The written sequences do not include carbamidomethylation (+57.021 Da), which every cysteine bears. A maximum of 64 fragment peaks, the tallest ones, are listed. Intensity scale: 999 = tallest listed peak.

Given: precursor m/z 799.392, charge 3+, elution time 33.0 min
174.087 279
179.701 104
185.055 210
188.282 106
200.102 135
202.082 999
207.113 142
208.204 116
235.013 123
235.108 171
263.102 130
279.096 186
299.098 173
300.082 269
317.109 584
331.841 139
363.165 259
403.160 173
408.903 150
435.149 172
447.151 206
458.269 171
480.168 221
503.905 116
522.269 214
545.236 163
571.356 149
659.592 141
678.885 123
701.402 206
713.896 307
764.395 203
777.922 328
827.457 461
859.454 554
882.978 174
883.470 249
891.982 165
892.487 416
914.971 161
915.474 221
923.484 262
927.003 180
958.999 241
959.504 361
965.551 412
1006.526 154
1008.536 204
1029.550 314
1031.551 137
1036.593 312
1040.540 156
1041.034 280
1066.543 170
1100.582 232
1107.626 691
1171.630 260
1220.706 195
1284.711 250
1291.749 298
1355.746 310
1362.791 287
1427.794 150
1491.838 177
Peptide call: NSDYAQYQAAIAAHKEISIM(ox)R [99%]
Mods: oxidation on M20
Formula: C103H162N30O34S
Monoisotopic mass: 2395.1590 Da
Explained intensity: 77%
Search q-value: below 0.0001
Protein: Efflux transporter, RND family, MFP subunit (Fjoh_4286, A5FBW7)
Protein positions: 149-169
Taxon: Flavobacterium johnsoniae
Precursor neutral mass: 2395.154 Da
Peaks accounted for: {"174.087": "a2", "185.055": "b2-NH3", "200.102": "int(AQ)", "202.082": "b2", "207.113": "int(YA-CO)", "235.108": "int(YA)", "279.096": "int(DY)", "299.098": "b3-H2O", "300.082": "b3-NH3", "317.109": "b3", "363.165": "int(YAQ)", "458.269": "y4-CH4SO", "480.168": "b4", "522.269": "y4", "571.356": "y5-CH4SO", "713.896": "y13^2", "764.395": "y6", "777.922": "y14^2", "827.457": "y15-CH4SO^2", "859.454": "y15^2", "892.487": "y7", "914.971": "y16-NH3^2", "915.474": "y16-NH3^2+i", "923.484": "y16^2", "927.003": "y17-CH4SO^2", "958.999": "y17^2", "959.504": "y17^2+i", "965.551": "y8-CH4SO", "1008.536": "y18-CH4SO^2", "1029.550": "y8", "1036.593": "y9-CH4SO", "1040.540": "y18^2", "1041.034": "y18^2+i", "1100.582": "y9", "1107.626": "y10-CH4SO", "1171.630": "y10", "1220.706": "y11-CH4SO", "1284.711": "y11", "1291.749": "y12-CH4SO", "1355.746": "y12", "1362.791": "y13-CH4SO"}

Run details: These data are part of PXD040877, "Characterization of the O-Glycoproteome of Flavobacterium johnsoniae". Taxonomy: Flavobacterium johnsoniae UW101. Conditions of this sample: strain: UW101; extract: SDS-PAGE gel bands, trypsin digest. The proteins had been digested by trypsin. MS used: Orbitrap Fusion Lumos.